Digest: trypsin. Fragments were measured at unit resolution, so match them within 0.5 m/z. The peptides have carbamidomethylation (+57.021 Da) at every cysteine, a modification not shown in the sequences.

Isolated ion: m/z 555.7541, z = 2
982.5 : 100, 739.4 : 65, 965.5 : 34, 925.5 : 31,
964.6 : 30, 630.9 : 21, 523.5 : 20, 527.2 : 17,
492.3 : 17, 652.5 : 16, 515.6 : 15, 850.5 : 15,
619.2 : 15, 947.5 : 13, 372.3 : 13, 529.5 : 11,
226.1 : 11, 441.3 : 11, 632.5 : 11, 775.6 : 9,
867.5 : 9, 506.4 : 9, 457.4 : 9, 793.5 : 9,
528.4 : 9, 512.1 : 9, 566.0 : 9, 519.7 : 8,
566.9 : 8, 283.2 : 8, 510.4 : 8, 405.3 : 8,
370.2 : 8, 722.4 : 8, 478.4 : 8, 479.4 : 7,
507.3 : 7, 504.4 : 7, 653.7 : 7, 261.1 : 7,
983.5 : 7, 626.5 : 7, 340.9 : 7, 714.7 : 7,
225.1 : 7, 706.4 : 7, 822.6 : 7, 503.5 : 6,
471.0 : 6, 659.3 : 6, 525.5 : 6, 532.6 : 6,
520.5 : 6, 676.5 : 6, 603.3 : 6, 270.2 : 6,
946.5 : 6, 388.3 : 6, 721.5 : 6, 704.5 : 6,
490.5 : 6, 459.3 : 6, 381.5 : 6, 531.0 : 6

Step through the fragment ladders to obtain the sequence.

The precursor appears at m/z 555.7541 with charge 2+; its neutral mass is 1109.494 Da.

The y series goes from the C-terminus, and its starting value is water plus a proton (19.018):
y2 261.1: +242.1 = possibly E + L/I, or K/Q + N
y4 405.3: +144.2 = possibly G + S
y5 492.3: +87.0 = S
y6 652.5: +160.2 = C(+57.02)
y7 739.4: +86.9 = S
y8 925.5: +186.1 = W
y9 982.5: +57.0 = G
MH+ minus the last y ion: 128.0 = K/Q

Beginning at a proton (1.007), read the b ions from the N-terminus:
b(n) 372.3: +371.3 = a gap, left open
b(n) 459.3: +87.0 = S
b(n) 619.2: +159.9 = C(+57.02)
b(n) 706.4: +87.2 = S
b(n) 793.5: +87.1 = S
b(n) 850.5: +57.0 = G
b(n) 964.6: +114.1 = N
(MH+ - H2O) less the final b ion: 127.9 = K/Q

The spectrum matches KGWSCSSGNK, whose calculated mass is 1109.492 Da. The mass differences alone cannot distinguish K from Q.

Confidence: very strong
Fragment ions: y2 at 261.1; y7++ at 370.2; b3 at 372.3; y4 at 405.3; b4-H2O at 441.3; b4 at 459.3; y5 at 492.3; b5 at 619.2; y6 at 652.5; b6 at 706.4; y7-H2O at 721.5; y7-NH3 at 722.4; y7 at 739.4; b7 at 793.5; b8 at 850.5; y8 at 925.5; b9-H2O at 946.5; b9-NH3 at 947.5; b9 at 964.6; y9-NH3 at 965.5; y9 at 982.5; y9 isotope at 983.5